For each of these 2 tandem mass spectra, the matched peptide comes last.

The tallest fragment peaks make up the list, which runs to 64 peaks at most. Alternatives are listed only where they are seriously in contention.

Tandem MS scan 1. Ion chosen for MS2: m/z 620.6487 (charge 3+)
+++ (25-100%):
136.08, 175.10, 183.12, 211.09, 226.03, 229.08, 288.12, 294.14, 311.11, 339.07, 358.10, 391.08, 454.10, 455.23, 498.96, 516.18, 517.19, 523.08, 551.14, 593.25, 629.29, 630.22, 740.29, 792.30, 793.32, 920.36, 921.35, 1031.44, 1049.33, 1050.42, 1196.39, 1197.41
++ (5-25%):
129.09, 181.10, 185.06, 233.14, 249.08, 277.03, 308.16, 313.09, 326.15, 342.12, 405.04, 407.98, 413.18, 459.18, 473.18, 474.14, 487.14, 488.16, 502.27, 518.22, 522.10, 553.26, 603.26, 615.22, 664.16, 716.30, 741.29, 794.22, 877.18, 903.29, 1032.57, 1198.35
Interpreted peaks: y_1 175.10, y_2 288.12, y_4 516.18, y_5 629.29, y_6 792.30, y_7 920.36, y_8 1049.33, y_9 1196.39, b_2 226.03, b_3 339.07, b_4 454.10, b_5 551.14, b_6 664.16, a_3 311.11, immonium Y 136.08, y_4 13C 517.19, y_5 13C 630.22, y_7 13C 921.35, y_8 13C 1050.42, y_9 13C 1197.41
Matches: {"(pyro)-QNLDPLFEQYINNLR": "99%"}

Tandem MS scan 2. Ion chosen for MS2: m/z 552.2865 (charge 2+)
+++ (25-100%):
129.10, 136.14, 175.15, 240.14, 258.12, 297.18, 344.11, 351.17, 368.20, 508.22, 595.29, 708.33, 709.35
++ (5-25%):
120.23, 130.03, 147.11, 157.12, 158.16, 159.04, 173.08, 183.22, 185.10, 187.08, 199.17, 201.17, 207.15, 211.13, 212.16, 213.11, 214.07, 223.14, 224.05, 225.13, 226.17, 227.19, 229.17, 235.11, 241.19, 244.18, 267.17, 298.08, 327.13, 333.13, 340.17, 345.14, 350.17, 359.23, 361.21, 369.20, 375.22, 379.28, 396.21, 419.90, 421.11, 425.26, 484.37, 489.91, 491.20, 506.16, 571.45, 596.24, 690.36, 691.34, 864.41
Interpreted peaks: y_1 175.15, y_2 361.21, y_3 508.22, y_4 595.29, y_5 708.33, y_7 864.41, b_2 240.14, b_3 297.18, b_4 396.21, y_1-18 157.12, y_5-18 690.36, y_5-17 691.34, b_2-17 223.14, a_2 212.16, y_3-17 or b_5-18 491.20, immonium W 159.04, y_5 13C 709.35
Matches: {"(-h2o)-EQGVLSFWR": "99%"}

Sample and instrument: Species: Mus musculus. Acquired on Orbitrap Fusion Lumos. Expect fragment mass errors of up to 0.5 m/z.